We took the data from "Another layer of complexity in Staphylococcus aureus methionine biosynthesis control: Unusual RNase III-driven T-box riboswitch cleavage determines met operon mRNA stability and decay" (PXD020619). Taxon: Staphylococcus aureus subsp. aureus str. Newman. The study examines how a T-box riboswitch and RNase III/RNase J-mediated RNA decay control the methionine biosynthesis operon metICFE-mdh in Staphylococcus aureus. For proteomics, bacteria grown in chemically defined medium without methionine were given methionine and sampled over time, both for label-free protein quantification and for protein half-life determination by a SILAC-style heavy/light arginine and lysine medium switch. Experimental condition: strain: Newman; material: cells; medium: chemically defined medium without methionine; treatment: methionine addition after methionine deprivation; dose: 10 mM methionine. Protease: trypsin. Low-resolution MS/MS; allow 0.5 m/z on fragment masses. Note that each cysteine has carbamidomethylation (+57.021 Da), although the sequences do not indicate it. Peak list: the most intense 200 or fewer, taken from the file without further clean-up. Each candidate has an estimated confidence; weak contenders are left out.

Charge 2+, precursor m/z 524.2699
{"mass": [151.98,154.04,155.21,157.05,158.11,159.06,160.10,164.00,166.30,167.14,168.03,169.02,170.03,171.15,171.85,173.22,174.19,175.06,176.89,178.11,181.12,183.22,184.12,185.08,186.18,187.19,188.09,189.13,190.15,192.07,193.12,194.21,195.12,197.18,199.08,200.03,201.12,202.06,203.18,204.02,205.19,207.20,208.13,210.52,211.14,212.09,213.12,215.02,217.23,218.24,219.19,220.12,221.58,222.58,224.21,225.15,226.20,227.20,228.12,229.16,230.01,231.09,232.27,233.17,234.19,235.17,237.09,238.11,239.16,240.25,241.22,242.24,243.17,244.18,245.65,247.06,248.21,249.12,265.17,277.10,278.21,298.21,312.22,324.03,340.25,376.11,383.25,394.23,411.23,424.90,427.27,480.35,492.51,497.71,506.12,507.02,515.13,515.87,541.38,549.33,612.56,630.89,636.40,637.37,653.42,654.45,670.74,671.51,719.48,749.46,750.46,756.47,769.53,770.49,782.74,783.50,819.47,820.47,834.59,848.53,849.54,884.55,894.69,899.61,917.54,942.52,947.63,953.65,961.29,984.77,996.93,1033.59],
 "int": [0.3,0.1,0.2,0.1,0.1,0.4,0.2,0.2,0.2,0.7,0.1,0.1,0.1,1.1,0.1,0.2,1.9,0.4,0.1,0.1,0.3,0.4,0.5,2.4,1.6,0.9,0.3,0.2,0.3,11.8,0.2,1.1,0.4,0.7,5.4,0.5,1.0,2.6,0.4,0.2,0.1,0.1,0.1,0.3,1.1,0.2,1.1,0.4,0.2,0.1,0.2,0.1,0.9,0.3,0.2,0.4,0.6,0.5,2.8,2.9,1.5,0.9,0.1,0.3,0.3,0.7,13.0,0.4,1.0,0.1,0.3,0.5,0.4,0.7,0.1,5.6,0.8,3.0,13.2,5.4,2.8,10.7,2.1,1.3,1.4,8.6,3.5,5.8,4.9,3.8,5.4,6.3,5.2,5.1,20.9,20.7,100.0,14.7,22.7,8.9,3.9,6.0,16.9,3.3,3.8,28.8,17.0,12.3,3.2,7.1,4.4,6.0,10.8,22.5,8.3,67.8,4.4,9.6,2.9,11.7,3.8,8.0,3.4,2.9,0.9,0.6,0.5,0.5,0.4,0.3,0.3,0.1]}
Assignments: [(185.08, "y1 +R[Label:13C(6)15N(4)]"), (298.21, "y2 +L"), (427.27, "y3 +E"), (541.38, "y4 +N"), (654.45, "y5 +L"), (783.50, "y6 +E"), (884.55, "y7 +T"), (265.17, "b2 +YT"), (394.23, "b3 +E"), (636.40, "y5-H2O"), (376.11, "b3-H2O"), (237.09, "a2"), (515.13, "p-H2O++")]
Best candidate: YTELNELR[Label:13C(6)15N(4)] (firm, 99%)
Mods: a heavy SILAC label on R8
Chemical formula: C39[13C]6H72N8[15N]4O16
Error: -1.9 ppm
Share of listed intensity explained: 49%
Cleavages seen: 7 of 7
Organism: Staphylococcus aureus
Precursor neutral mass: 1046.525 Da